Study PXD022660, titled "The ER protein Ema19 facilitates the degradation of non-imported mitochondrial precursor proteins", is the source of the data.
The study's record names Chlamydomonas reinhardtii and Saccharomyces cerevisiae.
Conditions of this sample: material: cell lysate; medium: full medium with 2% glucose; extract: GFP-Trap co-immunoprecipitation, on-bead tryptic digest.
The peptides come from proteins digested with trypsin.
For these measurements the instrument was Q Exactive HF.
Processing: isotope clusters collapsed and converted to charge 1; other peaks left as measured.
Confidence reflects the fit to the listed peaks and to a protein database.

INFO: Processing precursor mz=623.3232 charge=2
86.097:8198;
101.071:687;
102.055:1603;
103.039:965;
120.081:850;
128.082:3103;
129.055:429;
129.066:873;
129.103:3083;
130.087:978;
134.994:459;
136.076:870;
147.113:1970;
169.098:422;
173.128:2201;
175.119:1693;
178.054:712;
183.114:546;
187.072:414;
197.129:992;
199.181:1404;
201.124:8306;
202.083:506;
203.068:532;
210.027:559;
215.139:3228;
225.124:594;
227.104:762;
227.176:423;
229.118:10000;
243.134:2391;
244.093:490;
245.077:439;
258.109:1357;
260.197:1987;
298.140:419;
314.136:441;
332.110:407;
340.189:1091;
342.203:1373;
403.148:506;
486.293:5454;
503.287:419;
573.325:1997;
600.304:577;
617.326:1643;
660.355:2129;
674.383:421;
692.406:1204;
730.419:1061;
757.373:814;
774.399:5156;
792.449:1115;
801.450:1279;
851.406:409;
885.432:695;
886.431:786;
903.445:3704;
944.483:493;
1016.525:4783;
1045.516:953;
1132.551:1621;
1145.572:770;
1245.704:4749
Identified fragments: immonium L/I (86.097), immonium E (102.055), y1-H2O+ (129.103), y1-NH3+ (130.087), y1+ (147.113), a2+ (173.128), b2-H2O+ (183.114), b2+ (201.124), y2+ (260.197), b3-H2O+ (298.140), int SDE (332.110), int SDEA (403.148), y4+ (503.287), y5-NH3+ (600.304), y5+ (617.326), y6+ (730.419), y7+ (801.450), y9+ (1045.516), y10+ (1132.551)
Proposed peptide: ISDEAINENLK, probable, 90%
Formula: C52H88N14O21; Monoisotopic mass: 1244.6248 Da; Precursor mass error: +5.6 ppm; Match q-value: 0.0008; Source protein: Myosin-5 (MYO5, Q04439); Residues: 47-57; Precursor neutral mass: 1244.632 Da; Residues whose order the peaks leave open: D3-E4, E8-N9